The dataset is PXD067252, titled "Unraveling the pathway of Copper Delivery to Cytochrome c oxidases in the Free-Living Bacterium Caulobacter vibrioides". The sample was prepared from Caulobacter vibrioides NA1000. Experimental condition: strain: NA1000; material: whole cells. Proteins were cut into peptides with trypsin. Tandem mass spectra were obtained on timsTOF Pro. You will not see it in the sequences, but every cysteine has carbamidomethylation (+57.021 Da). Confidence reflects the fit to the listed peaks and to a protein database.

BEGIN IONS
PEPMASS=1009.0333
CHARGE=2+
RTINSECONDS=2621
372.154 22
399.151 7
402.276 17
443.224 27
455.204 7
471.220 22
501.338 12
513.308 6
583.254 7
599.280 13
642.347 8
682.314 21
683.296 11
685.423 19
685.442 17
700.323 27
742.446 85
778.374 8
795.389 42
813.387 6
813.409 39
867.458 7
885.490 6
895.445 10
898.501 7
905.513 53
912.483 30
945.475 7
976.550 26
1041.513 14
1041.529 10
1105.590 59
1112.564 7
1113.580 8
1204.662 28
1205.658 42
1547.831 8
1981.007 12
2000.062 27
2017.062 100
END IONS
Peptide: DAANVQTLVEAYGPSVAALK
Posterior probability: 99%
Mods: none
Elemental formula: C89H145N23O30
Explained intensity: 77%
Backbone bonds with an ion: 12 of 19
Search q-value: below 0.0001
Species: Caulobacter vibrioides
Fragment annotation:
  372.154 b4
  402.276 y4
  443.224 a5
  471.220 b5
  501.338 y5
  599.280 b6
  682.314 b7-H2O
  683.296 b7-NH3
  685.423 y7
  700.323 b7
  742.446 y8
  795.389 b8-H2O
  813.409 b8
  895.445 b9-NH3
  905.513 y9
  912.483 b9
  976.550 y10
  1041.513 b10
  1105.590 y11
  1112.564 b11
  1204.662 y12
  2017.062 parent